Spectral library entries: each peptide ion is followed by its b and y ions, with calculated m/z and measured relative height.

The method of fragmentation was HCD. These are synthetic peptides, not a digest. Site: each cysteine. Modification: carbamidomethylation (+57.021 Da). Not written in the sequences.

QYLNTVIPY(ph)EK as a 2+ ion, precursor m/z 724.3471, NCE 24
1156.565   12 y9
1043.481   12 y8
929.438   9 y7
832.456   6 b7
828.390   10 y6
729.322   34 y5
719.372   5 b6
620.304   2 b5
616.238   100 y4
519.256   3 b4
519.185   2 y3
405.213   10 b3
292.129   13 b2
276.155   1 y2
147.113   2 y1

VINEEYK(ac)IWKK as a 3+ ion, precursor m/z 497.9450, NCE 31
1279.668   2 y9
1165.625   10 y8
1036.583   31 y7
907.540   32 y6
744.477   20 y5
696.880   34 y10++
640.338   100 y9++
583.316   19 y8++
574.371   10 y4
518.795   7 y7++
461.287   27 y3
454.274   6 y6++
275.208   20 y2
213.160   20 b2
147.113   24 y1

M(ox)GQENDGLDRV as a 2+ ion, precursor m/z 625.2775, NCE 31
1102.512   28 y10
1045.491   19 y9
917.432   93 y8
788.390   86 y7
691.235   9 b6
674.347   54 y6
566.738   7 b10++
559.320   100 y5
523.249   6 y9++
502.298   15 y4
462.165   20 b4
394.698   5 y7++
389.214   41 y3
333.123   44 b3
274.187   31 y2
205.064   34 b2

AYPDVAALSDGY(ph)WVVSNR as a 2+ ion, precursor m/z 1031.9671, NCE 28
1616.747   5 y14
1517.678   36 y13
1446.641   42 y12
1375.604   42 y11
1262.520   100 y10
1175.488   31 y9
1060.461   46 y8
1003.440   4 y7
914.917   40 y16++
801.414   4 b8
760.410   15 y6
688.330   12 b7
617.293   18 b6
574.331   15 y5
546.256   12 b5
475.262   29 y4
447.187   3 b4
376.194   50 y3
289.162   4 y2
175.119   12 y1

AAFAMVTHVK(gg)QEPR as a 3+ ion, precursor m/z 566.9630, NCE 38
1338.695   3 y10
1207.654   12 y9
1108.586   48 y8
1007.538   42 y7
870.479   73 y6
814.422   2 y13++
778.904   10 y12++
771.411   74 y5
705.370   37 y11++
669.851   33 y10++
604.331   22 y9++
554.797   46 y8++
529.273   23 y4
504.273   56 y7++
435.743   3 y6++
401.214   10 y3
361.187   5 b4
290.150   26 b3
272.172   100 y2
175.119   15 y1
143.081   26 b2

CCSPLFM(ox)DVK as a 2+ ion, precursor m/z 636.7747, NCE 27
1126.437   3 b9
1112.511   6 y9
1027.368   3 b8
952.481   97 y8
865.449   100 y7
768.396   12 y6
765.306   5 b6
655.312   23 y5
618.237   5 b5
556.759   3 y9++
508.244   15 y4
433.228   13 y7++
408.101   54 b3
361.208   5 y3
321.069   68 b2
246.181   22 y2
147.113   18 y1

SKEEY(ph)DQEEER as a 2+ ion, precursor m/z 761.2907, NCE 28
1347.462   5 b10
1306.447   85 y9
1218.420   21 b9
1177.405   78 y8
1089.377   9 b8
1048.362   60 y7
960.335   10 b7
832.276   32 b6
805.332   31 y6
717.775   44 y10++
717.249   13 b5
690.305   52 y5
653.727   9 y9++
562.247   24 y4
474.219   20 b4
433.204   26 y3
345.177   36 b3
304.162   33 y2
216.134   100 b2
175.119   32 y1

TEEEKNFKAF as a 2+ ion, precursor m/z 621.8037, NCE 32
1141.552   3 y9
1077.521   3 b9
1012.510   31 y8
1006.484   8 b8
883.467   13 y7
878.389   27 b7
754.425   18 y6
731.321   17 b6
626.330   11 y5
617.278   5 b5
571.280   8 y9++
539.264   51 b9++
512.287   7 y4
506.759   10 y8++
503.746   10 b8++
489.183   11 b4
442.237   2 y7++
377.716   2 y6++
365.218   17 y3
360.140   22 b3
237.123   43 y2
231.098   100 b2
166.086   45 y1

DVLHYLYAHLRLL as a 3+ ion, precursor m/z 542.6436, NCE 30
1161.678   18 y9
998.615   10 y8
975.493   11 b8
904.456   11 b7
885.531   27 y7
741.393   14 b6
722.467   27 y6
706.414   33 y11++
651.430   36 y5
649.872   100 y10++
628.309   10 b5
581.343   67 y9++
514.371   35 y4
499.811   15 y8++
465.246   12 b4
443.269   17 y7++
401.287   10 y3
326.219   31 y5++
245.186   21 y2
215.103   38 b2
132.102   36 y1

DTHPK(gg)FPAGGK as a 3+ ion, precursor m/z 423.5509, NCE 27
915.505   4 y8
840.400   12 b6
818.452   1 y7
693.331   12 b5
577.309   6 y10++
576.314   11 y6
526.785   10 y9++
504.749   2 b8++
469.230   3 b7++
458.256   24 y8++
429.246   100 y5
420.704   8 b6++
354.141   19 b3
347.169   6 b5++
332.193   28 y4
288.661   2 y6++
261.156   25 y3
217.082   2 b2
215.126   47 y5++
204.134   5 y2
147.113   4 y1